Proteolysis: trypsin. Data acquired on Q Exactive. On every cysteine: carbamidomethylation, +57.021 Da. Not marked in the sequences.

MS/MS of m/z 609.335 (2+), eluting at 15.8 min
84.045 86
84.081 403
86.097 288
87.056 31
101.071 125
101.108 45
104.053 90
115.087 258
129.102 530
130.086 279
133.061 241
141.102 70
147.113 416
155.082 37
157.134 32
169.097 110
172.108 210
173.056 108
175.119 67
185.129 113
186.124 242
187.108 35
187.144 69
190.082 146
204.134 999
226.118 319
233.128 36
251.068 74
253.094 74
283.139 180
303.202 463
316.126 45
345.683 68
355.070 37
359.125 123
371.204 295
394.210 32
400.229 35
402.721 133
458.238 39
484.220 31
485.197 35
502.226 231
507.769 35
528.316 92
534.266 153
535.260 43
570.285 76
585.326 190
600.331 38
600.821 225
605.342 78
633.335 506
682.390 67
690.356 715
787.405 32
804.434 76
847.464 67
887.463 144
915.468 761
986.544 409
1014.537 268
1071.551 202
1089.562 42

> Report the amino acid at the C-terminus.
K, that is, lysine.

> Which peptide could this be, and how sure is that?
RVDYVGPQVGK - 99%

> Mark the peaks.
y_1 +K: 147.113
y_2 +G: 204.134
y_3 +V: 303.202
y_5 +PQ: 528.316
y_8 +YVG: 847.464
b_3 +RVD: 371.204
b_4 +Y: 534.266
b_5 +V: 633.335
b_6 +G: 690.356
b_6^2: 345.683
b_7 +P: 787.405
b_7^2: 394.210
b_8 +Q: 915.468
b_8^2: 458.238
b_9 +V: 1014.537
b_9^2: 507.769
b_10 +G: 1071.551
y_1-H2O: 129.102
y_1-NH3: 130.086
y_2-H2O: 186.124
y_2-NH3: 187.108
a_5: 605.342
a_9: 986.544
precursor-H2O^2: 600.331
precursor-NH3^2: 600.821
internal GP: 155.082
internal PQ: 226.118
internal GPQ: 283.139
immonium Q-NH3: 84.045
immonium K-NH3: 84.081
immonium Q: 101.071
immonium K: 101.108

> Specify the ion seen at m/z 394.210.
Assignment for m/z 394.210: b_7^2, i.e. the first 7 residues (RVDYVGP), charge 2+.